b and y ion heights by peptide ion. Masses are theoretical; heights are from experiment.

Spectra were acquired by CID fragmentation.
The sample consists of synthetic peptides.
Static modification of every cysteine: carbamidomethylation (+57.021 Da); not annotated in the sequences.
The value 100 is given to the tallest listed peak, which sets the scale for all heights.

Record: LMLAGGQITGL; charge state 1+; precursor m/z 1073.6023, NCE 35
358.22	2	b_3
403.26	1	y_4
429.25	5	b_4
486.27	4	b_5
531.31	5	y_5
543.30	4	b_6
588.34	3	y_6
645.36	13	y_7
671.35	47	b_7
716.39	23	y_8
784.44	100	b_8
829.48	41	y_9
885.49	68	b_9
942.51	45	b_10
960.52	5	y_10

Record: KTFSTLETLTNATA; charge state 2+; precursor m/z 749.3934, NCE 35
230.15	1	b_2
262.14	1	y_3
376.18	2	y_4
377.22	2	b_3
404.22	1	b_7++
454.74	1	b_8++
464.25	2	b_4
477.23	7	y_5
511.28	1	b_9++
565.30	4	b_5
590.31	9	y_6
654.35	28	b_12++
678.38	22	b_6
691.36	22	y_7
704.87	100	b_13++
807.42	15	b_7
820.40	8	y_8
908.47	9	b_8
933.49	3	y_9
1021.56	19	b_9
1034.54	3	y_10
1121.57	2	y_11
1122.60	10	b_10
1236.65	4	b_11
1268.64	1	y_12
1307.68	11	b_12
1369.68	1	y_13

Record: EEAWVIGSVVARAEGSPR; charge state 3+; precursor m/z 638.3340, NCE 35
259.09	1	b_2
272.17	1	y_2
273.14	1	y_5++
308.66	1	y_6++
330.13	1	b_3
359.20	1	y_3
386.71	3	y_7++
416.23	4	y_4
422.23	2	y_8++
471.76	6	y_9++
516.21	2	b_4
521.29	2	y_10++
545.27	2	y_5
564.81	8	y_11++
593.32	47	y_12++
615.28	5	b_5
616.30	4	y_6
649.86	73	y_13++
684.87	1	b_13++
699.40	100	y_14++
728.36	2	b_6
749.39	1	b_14++
772.41	1	y_7
785.38	1	b_7
792.44	12	y_15++
821.42	1	b_16++
827.95	15	y_16++
843.44	1	y_8
872.41	1	b_8
892.48	1	y_17++
971.48	1	b_9
1041.58	1	y_10
1070.55	1	b_10
1128.61	1	y_11
1141.59	1	b_11
1185.63	1	y_12

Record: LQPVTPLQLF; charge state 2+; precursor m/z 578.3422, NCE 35
166.09	6	y_1
242.15	12	b_2
279.17	16	y_2
339.20	3	b_3
407.23	2	y_3
438.27	73	b_4
520.31	3	y_4
539.32	70	b_5
617.37	97	y_5
636.37	1	b_6
718.41	100	y_6
749.46	5	b_7
817.48	1	y_7
877.51	20	b_8
914.53	6	y_8
990.60	28	b_9
1042.59	1	y_9

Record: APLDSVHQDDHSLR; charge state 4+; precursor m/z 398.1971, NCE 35
169.10	4	b_2
171.44	1	y_4+++
175.12	1	y_1
188.12	1	y_3++
209.78	1	y_5+++
248.12	1	y_6+++
256.65	3	y_4++
282.18	1	b_3
288.20	1	y_2
314.16	19	y_5++
336.49	4	y_8+++
360.69	2	b_7++
369.52	1	y_9+++
371.68	4	y_6++
375.24	4	y_3
405.85	2	b_11+++
424.72	1	b_8++
434.86	1	b_12+++
435.71	2	y_7++
436.87	13	y_11+++
472.56	1	b_13+++
474.56	100	y_12+++
482.23	7	b_9++
484.24	1	b_5
504.24	25	y_8++
506.91	74	y_13+++
512.29	1	y_4
539.74	3	b_10++
553.77	2	y_9++
583.31	1	b_6
597.29	4	y_10++
608.27	1	b_11++
627.32	1	y_5
654.80	7	y_11++
708.33	1	b_13++
711.34	1	y_12++
720.37	1	b_7
742.35	1	y_6
870.41	1	y_7
1007.47	1	y_8
1078.48	1	b_10

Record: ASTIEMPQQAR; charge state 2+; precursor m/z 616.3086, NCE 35
175.12	1	y_1
246.16	4	y_2
260.12	2	b_3
300.17	1	y_5++
365.69	1	y_6++
373.21	8	b_4
374.21	6	y_3
430.21	3	y_7++
486.75	5	y_8++
502.25	20	b_5
502.27	20	y_4
537.27	16	y_9++
580.79	4	y_10++
599.33	100	y_5
633.29	16	b_6
730.34	60	b_7
730.37	60	y_6
858.40	3	b_8
859.41	62	y_7
972.49	7	y_8
986.46	4	b_9
1057.50	4	b_10
1073.54	1	y_9

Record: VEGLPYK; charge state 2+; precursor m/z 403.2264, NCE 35
147.11	1	y_1
229.12	39	b_2
286.14	2	b_3
289.17	1	y_5++
310.18	2	y_2
353.69	1	y_6++
407.23	1	y_3
496.28	1	b_5
520.31	1	y_4
577.33	100	y_5
659.34	1	b_6
706.38	14	y_6

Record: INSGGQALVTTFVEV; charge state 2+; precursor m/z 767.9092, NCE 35
228.13	3	b_2
247.13	5	y_2
315.17	1	b_3
346.20	3	y_3
372.19	1	b_4
429.21	1	b_5
493.27	6	y_4
557.27	7	b_6
594.31	19	y_5
628.30	12	b_7
695.36	100	y_6
741.39	36	b_8
794.43	48	y_7
840.46	85	b_9
907.51	14	y_8
941.51	15	b_10
978.55	7	y_9
1042.55	10	b_11
1106.61	4	y_10
1163.63	2	y_11
1189.62	12	b_12
1220.65	1	y_12
1288.69	31	b_13
1307.68	1	y_13
1417.73	3	b_14

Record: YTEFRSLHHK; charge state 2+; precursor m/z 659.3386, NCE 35
265.12	1	b_2
284.17	11	y_2
389.23	1	y_6++
394.16	1	b_3
421.23	5	y_3
449.23	1	b_7++
462.76	17	y_7++
517.76	8	b_8++
527.28	9	y_8++
534.31	1	y_4
541.23	1	b_4
586.29	78	b_9++
621.35	4	y_5
697.33	5	b_5
777.45	2	y_6
784.36	2	b_6
897.45	19	b_7
924.52	4	y_7
1034.51	100	b_8
1053.56	4	y_8
1154.61	1	y_9
1171.56	12	b_9

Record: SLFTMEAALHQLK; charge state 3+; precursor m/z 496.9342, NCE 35
147.11	1	y_1
201.12	7	b_2
260.20	1	y_2
263.16	1	y_4++
348.19	1	b_3
355.22	1	y_6++
388.26	1	y_3
390.74	1	y_7++
449.24	1	b_4
455.26	1	y_8++
520.78	2	y_9++
525.31	1	y_4
551.27	1	b_10++
571.31	10	y_10++
580.28	1	b_5
615.30	1	b_11++
638.40	1	y_5
644.84	100	y_11++
671.84	1	b_12++
701.38	1	y_12++
709.32	1	b_6
709.44	1	y_6
780.36	1	b_7
780.47	1	y_7
851.40	1	b_8
909.52	1	y_8

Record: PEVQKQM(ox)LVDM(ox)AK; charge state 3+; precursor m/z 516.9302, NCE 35
147.11	1	y_1
183.10	1	y_3++
218.15	1	y_2
227.10	24	b_2
291.67	1	b_5++
326.17	7	b_3
355.70	2	b_6++
365.19	9	y_3
420.20	2	y_7++
429.21	2	b_7++
454.23	6	b_4
480.21	9	y_4
484.23	4	y_8++
485.75	4	b_8++
535.29	1	b_9++
548.28	12	y_9++
579.28	10	y_5
582.32	5	b_5
592.80	11	b_10++
612.31	15	y_10++
661.84	100	y_11++
692.36	7	y_6
701.84	1	b_12++
710.38	2	b_6
726.37	36	y_12++
839.40	4	y_7
857.42	1	b_7
967.46	3	y_8
970.50	1	b_8
1069.57	1	b_9
1095.55	2	y_9
1184.60	1	b_10

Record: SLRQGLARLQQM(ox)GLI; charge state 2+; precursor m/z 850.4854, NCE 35
245.19	1	y_2
357.22	1	b_3
441.77	1	b_8++
449.24	1	y_4
485.28	1	b_4
487.78	1	y_8++
498.31	1	b_9++
523.29	1	y_9++
542.30	1	b_5
562.34	1	b_10++
577.30	1	y_5
608.35	1	y_11++
626.37	1	b_11++
655.39	1	b_6
672.38	1	y_12++
699.89	1	b_12++
705.36	1	y_6
726.43	1	b_7
728.40	1	b_13++
750.43	1	y_13++
784.94	1	b_14++
818.44	100	y_7
882.53	1	b_8
974.55	1	y_8
995.61	1	b_9
1045.58	1	y_9
1123.67	1	b_10
1158.67	1	y_10
1215.69	1	y_11
1251.73	1	b_11
1343.75	1	y_12

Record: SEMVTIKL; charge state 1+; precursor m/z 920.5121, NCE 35
260.20	3	y_2
348.12	19	b_3
373.28	9	y_3
447.19	14	b_4
474.33	22	y_4
548.24	24	b_5
573.40	21	y_5
661.32	34	b_6
704.44	33	y_6
789.42	100	b_7
833.48	1	y_7

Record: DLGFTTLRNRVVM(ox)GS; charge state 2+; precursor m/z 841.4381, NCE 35
286.14	1	b_3
310.11	1	y_3
409.18	1	y_4
433.21	1	b_4
508.24	1	y_5
524.29	1	y_9++
534.26	1	b_5
574.81	1	y_10++
587.82	4	b_10++
625.34	1	y_11++
635.30	1	b_6
637.35	2	b_11++
664.34	2	y_6
686.89	3	b_12++
698.87	1	y_12++
727.38	3	y_13++
748.39	3	b_7
760.41	2	b_13++
778.39	8	y_7
783.92	100	y_14++
788.92	6	b_14++
904.49	3	b_8
934.49	1	y_8
1018.53	1	b_9
1047.57	1	y_9
1148.62	1	y_10
1174.63	1	b_10
1249.67	1	y_11
1372.77	1	b_12
1519.80	1	b_13